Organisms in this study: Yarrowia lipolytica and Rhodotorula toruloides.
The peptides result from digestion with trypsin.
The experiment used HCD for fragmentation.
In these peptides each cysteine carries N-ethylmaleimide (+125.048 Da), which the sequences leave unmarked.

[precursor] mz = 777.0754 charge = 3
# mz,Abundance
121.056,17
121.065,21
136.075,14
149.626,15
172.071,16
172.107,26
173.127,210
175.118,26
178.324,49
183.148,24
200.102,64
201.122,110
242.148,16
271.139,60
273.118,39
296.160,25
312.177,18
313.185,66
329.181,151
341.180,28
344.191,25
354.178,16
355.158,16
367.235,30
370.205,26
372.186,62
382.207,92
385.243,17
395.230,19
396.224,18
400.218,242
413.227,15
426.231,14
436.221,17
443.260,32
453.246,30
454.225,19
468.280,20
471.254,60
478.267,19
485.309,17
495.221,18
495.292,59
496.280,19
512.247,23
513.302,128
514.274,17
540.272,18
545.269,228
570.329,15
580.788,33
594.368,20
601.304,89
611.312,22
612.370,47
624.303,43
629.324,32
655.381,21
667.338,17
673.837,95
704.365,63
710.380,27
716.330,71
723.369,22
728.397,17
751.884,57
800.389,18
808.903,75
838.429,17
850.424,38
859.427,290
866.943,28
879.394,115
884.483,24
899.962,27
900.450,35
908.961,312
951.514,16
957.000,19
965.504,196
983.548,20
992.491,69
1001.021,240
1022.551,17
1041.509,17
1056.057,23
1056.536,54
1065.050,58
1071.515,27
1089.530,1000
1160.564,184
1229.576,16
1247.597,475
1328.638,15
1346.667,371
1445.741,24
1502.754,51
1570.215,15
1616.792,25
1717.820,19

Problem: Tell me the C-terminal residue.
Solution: R (arginine).

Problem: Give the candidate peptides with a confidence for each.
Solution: SLQALVTNGVVSAPLYDSTTHR
Estimated probability: 99%

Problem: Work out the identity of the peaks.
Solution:
m/z 1089.530: y9
m/z 1247.597: y11
m/z 1346.667: y12
m/z 908.961: y17 2+
m/z 859.427: y16 2+
m/z 400.218: b4
m/z 1001.021: y19 2+
m/z 545.269: y9 2+
m/z 173.127: a2
m/z 965.504: y18 2+
m/z 1160.564: y10
m/z 329.181: b3
m/z 513.302: b5
m/z 879.394: y7
m/z 201.122: b2
m/z 673.837: y12 2+
m/z 382.207: b4-H2O
m/z 601.304: y5
m/z 808.903: y15 2+
m/z 716.330: y6
m/z 313.185: internal LQA
m/z 200.102: internal QA
m/z 372.186: internal VTNG
m/z 271.139: internal NGV
m/z 495.292: b5-H2O
m/z 1065.050: y20 2+
m/z 751.884: y14 2+
m/z 1056.536: y20-NH3 2+
m/z 1502.754: y14
m/z 612.370: b6
m/z 624.303: y11 2+
m/z 273.118: internal TNG
m/z 850.424: y16-H2O 2+
m/z 900.450: y17-NH3 2+
m/z 580.788: y10 2+
m/z 1071.515: y9-H2O
m/z 899.962: y17-H2O 2+
m/z 370.205: internal NGVV
m/z 175.118: y1
m/z 172.107: internal QA-CO
m/z 1616.792: y15
m/z 1445.741: y13
m/z 884.483: b9
m/z 723.369: y13 2+
m/z 983.548: b10
m/z 496.280: b5-NH3
m/z 312.177: y2
m/z 800.389: y15-NH3 2+
m/z 385.243: internal ALVT
m/z 514.274: y4
m/z 485.309: a5
m/z 172.071: internal NG
m/z 242.148: internal LQ
m/z 413.227: y3
m/z 136.075: imm Y

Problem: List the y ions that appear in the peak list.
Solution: y1, y2, y3, y4, y5, y6, y7, y9, y10, y11, y12, y13, y14, y15, y16, y17, y18, y19 and y20.

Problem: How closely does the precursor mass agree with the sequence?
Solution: The m/z calculates to 777.0764, so the error is -1.3 ppm.